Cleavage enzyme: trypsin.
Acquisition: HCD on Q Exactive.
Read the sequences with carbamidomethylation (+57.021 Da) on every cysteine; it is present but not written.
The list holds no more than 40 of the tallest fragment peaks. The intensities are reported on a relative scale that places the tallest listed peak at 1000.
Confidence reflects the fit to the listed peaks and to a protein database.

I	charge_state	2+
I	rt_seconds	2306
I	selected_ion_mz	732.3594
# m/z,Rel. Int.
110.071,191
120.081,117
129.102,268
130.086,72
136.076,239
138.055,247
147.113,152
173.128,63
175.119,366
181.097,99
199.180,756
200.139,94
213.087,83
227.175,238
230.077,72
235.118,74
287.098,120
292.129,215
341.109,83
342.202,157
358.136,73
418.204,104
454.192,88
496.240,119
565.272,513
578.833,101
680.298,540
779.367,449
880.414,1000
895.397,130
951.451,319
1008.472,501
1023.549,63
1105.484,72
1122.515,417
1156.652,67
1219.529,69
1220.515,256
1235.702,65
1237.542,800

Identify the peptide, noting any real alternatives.
LLDNGATVDFQDR (0.99)

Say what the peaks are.
175.119 -> y1, 418.204 -> y3, 565.272 -> y4, 680.298 -> y5, 779.367 -> y6, 880.414 -> y7, 951.451 -> y8, 1008.472 -> y9, 1122.515 -> y10, 1237.542 -> y11, 227.175 -> b2, 342.202 -> b3, 1105.484 -> y10-17, 1219.529 -> y11-18, 1220.515 -> y11-17, 496.240 -> b5-17, 199.180 -> a2, 230.077 -> int. DN, 287.098 -> int. DNG, 358.136 -> int. DNGA, 120.081 -> immonium F

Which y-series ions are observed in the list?
y1, y3, y4, y5, y6, y7, y8, y9, y10 and y11.

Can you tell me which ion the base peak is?
m/z 880.414 is identified as y7, representing the last 7 residues (TVDFQDR), charge 1+.

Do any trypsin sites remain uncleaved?
Zero.